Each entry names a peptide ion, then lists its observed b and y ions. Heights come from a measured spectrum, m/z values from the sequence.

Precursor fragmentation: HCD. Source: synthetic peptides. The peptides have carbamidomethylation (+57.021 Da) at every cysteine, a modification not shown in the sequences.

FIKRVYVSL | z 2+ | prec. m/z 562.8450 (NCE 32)
132.10; 28% = y1
219.13; 77% = y2
261.16; 14% = b2
318.20; 4% = y3
322.72; 2% = b5++
404.25; 14% = b6++
432.77; 7% = y7++
453.78; 30% = b7++
489.31; 7% = y8++
497.30; 15% = b8++
545.36; 13% = b4
644.42; 15% = b5
736.44; 16% = y6
807.49; 46% = b6
864.53; 100% = y7
906.56; 68% = b7
977.61; 12% = y8
993.59; 16% = b8

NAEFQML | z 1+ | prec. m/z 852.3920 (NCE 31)
132.10; 20% = y1
186.09; 97% = b2
263.14; 15% = y2
315.13; 100% = b3
462.20; 36% = b4
590.26; 15% = b5
721.30; 9% = b6

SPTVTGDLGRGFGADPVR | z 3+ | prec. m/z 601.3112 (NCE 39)
175.12; 30% = y1
185.09; 13% = b2
186.12; 1% = y3++
274.19; 1% = y2
286.14; 7% = b3
371.24; 100% = y3
486.26; 1% = b5
516.27; 1% = y10++
572.81; 18% = y11++
614.33; 3% = y6
630.33; 2% = y12++
658.83; 7% = b14++
709.36; 22% = y14++
758.90; 13% = y15++
761.39; 1% = y7
809.42; 12% = y16++
814.41; 2% = b17++
818.42; 5% = y8

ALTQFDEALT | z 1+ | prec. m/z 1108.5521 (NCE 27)
185.13; 43% = b2
286.18; 13% = b3
414.23; 8% = b4
561.30; 11% = b5
676.33; 36% = b6
805.37; 23% = b7
876.41; 43% = b8
924.43; 10% = y8
989.49; 100% = b9

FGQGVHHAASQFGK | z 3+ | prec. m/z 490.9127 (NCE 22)
147.11; 1% = y1
204.13; 2% = y2
205.10; 15% = b2
333.16; 8% = b3
351.20; 1% = y3
382.19; 7% = b7++
417.70; 5% = b8++
423.22; 15% = y8++
453.22; 3% = b9++
491.75; 20% = y9++
541.28; 5% = y10++
560.77; 4% = b11++
566.29; 4% = y5
569.79; 55% = y11++
626.30; 5% = b6
633.82; 31% = y12++
637.33; 5% = y6
662.33; 100% = y13++
708.37; 6% = y7
845.43; 3% = y8
982.49; 1% = y9

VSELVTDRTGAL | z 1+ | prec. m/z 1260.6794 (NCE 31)
316.15; 11% = b3
429.23; 15% = b4
517.31; 100% = y5
528.30; 7% = b5
632.34; 5% = y6
733.38; 6% = y7
900.48; 17% = b8
945.54; 33% = y9
1001.53; 6% = b9
1129.58; 8% = b11

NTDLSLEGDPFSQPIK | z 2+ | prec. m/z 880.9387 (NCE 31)
147.11; 8% = y1
216.10; 65% = b2
260.20; 3% = y2
331.12; 44% = b3
357.25; 44% = y3
444.21; 13% = b4
485.31; 5% = y4
531.24; 9% = b5
572.34; 12% = y5
644.33; 3% = b6
719.41; 3% = y6
773.37; 3% = b7
816.46; 100% = y7
931.49; 11% = y8
945.42; 1% = b9
988.51; 52% = y9
1117.55; 39% = y10
1230.64; 28% = y11
1317.67; 39% = y12
1430.75; 6% = y13
1545.78; 4% = y14

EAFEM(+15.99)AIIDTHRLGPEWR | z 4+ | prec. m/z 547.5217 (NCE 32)
175.12; 12% = y1
201.09; 4% = b2
294.15; 2% = y4++
350.86; 4% = y8+++
361.20; 17% = y2
379.20; 3% = y6++
384.54; 15% = y9+++
422.88; 3% = y10+++
457.25; 3% = y7++
460.58; 10% = y11+++
498.27; 9% = y12+++
521.95; 9% = y13+++
525.78; 13% = y8++
570.96; 10% = y14+++
576.31; 36% = y9++
587.29; 7% = y4
613.98; 4% = y15+++
633.82; 68% = y10++
644.32; 6% = y5
663.00; 7% = y16+++
690.36; 100% = y11++
695.27; 4% = b6
746.90; 25% = y12++
757.40; 4% = y6
782.42; 34% = y13++
849.42; 8% = b15++
855.94; 6% = y14++
920.46; 2% = y15++